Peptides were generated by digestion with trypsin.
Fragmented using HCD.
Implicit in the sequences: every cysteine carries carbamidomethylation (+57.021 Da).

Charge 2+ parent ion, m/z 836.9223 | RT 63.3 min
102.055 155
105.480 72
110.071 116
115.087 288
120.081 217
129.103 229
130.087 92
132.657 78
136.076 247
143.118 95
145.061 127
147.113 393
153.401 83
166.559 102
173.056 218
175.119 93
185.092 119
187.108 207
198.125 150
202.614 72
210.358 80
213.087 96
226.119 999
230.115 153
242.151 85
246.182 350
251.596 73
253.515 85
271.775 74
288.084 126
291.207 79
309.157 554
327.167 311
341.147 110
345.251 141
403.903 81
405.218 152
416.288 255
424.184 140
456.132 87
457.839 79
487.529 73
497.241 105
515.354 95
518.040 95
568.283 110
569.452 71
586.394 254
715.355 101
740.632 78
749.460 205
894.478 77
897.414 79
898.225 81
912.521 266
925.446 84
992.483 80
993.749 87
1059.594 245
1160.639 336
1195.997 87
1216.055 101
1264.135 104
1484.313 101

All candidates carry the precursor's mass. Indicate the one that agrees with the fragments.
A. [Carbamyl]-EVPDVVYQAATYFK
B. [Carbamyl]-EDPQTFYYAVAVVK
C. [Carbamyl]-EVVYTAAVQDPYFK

B
Count the b and y ions that match: 2 for A, 12 for B and 2 for C.

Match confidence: 99%
Assignments: 102.06 = Imm-E | 120.08 = Imm-F | 129.10 = y1-H2O | 130.09 = y1-NH3 | 136.08 = Imm-Y | 145.06 = a1 | 147.11 = y1 | 173.06 = b1 | 242.15 = AVA internal | 246.18 = y2 | 288.08 = b2 | 309.16 = PQT-H2O internal | 327.17 = PQT internal | 341.15 = DPQ internal | 345.25 = y3 | 416.29 = y4 | 497.24 = YYAV internal | 515.35 = y5 | 586.39 = y6 | 749.46 = y7 | 912.52 = y8 | 1059.59 = y9 | 1160.64 = y10